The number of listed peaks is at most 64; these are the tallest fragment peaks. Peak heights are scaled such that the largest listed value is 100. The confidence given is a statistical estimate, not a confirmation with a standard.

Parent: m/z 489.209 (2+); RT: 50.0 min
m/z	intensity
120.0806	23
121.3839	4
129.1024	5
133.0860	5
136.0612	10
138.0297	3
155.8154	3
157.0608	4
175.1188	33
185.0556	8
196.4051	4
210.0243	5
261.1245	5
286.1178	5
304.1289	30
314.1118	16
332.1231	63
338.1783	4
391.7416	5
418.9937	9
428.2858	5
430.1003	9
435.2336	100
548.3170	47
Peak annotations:
120.08,immonium F
175.12,y1+
185.06,b2-H3PO4+
261.12,internal-PY
332.12,b3-H3PO4+
338.18,y2+
430.10,b3+
435.23,y3+
548.32,y4+
Interpretation: S(ph)DFIPYR, confident
Mods: phosphorylation on S1
Formula: C42H61N10O15P
Explained intensity: 72%
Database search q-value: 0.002
Protein: Kinesin-like protein KIF1C (KIF1C, O43896)
Organism: Homo sapiens
Measured neutral mass: 976.403 Da

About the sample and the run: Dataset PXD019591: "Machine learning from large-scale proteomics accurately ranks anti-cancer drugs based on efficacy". Species sampled: Homo sapiens. Conditions of this sample: material: cancer cell line. Peptides were produced with trypsin as the protease. Instrument used: Q Exactive Plus.